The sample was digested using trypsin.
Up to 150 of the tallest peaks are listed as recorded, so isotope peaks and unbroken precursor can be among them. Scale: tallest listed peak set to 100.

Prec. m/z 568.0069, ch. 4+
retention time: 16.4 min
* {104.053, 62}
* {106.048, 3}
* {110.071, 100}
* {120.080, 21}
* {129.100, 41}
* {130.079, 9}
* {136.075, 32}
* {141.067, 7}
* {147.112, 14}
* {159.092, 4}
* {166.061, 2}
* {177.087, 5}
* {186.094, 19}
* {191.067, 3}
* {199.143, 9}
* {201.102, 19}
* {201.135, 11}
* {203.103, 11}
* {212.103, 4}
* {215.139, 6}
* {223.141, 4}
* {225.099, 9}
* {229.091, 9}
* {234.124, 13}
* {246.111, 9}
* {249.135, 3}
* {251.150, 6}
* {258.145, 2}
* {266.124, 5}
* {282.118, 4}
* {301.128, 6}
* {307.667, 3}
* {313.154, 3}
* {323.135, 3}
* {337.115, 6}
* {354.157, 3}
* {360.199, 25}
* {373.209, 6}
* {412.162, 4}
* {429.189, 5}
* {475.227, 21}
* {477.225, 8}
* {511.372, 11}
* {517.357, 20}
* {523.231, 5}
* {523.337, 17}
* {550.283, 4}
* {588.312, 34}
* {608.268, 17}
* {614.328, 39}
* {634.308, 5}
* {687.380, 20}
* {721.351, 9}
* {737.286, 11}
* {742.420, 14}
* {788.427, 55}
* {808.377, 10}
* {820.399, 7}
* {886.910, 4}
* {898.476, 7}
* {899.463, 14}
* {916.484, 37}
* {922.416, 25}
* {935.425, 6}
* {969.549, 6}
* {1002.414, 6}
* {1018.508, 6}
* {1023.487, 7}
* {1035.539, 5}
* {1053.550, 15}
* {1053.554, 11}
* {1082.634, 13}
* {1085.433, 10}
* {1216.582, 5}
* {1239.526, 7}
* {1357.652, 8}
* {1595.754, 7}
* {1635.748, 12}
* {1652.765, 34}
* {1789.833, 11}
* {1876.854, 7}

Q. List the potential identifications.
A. MNFSHGSYEYHQTVLDNAR (99%)

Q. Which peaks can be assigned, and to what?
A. 360.199 = y3, 475.227 = y4, 588.312 = y5, 687.380 = y6, 788.427 = y7, 916.484 = y8, 1053.550 = y9, 1595.754 = y13, 1652.765 = y14, 1789.833 = y15, 1876.854 = y16, 898.476 = y8-H2O, 899.463 = y8-NH3, 1035.539 = y9-H2O, 1635.748 = y14-NH3, 886.910 = y15-NH3++, 225.099 = internal-SH, 266.124 = internal-HQ, 282.118 = internal-SHG, 301.128 = internal-YH, 429.189 = internal-YHQ, 104.053 = imm M, 110.071 = imm H, 120.080 = imm F, 136.075 = imm Y

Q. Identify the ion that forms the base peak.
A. m/z 110.071 corresponds to imm H, i.e. the immonium ion of histidine.

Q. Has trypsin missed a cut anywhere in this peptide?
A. Missed cleavages: none.

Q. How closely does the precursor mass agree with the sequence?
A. Since the calculated m/z is 568.0077, the error works out to -1.5 ppm.

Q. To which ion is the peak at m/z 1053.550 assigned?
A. The ion y9 accounts for m/z 1053.550: the last 9 residues (HQTVLDNAR), charge 1+.